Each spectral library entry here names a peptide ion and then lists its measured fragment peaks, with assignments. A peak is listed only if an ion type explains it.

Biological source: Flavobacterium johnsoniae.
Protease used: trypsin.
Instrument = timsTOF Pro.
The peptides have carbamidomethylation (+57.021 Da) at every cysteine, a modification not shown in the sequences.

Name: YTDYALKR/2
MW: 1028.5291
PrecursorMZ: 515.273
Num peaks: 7
303.2091 13 y2
433.7447 19 y7²⁺
487.3358 13 y4
650.3923 100 y5
765.4191 71 y6
848.4666 8 y7-H2O
866.4730 13 y7
Certainty: 99%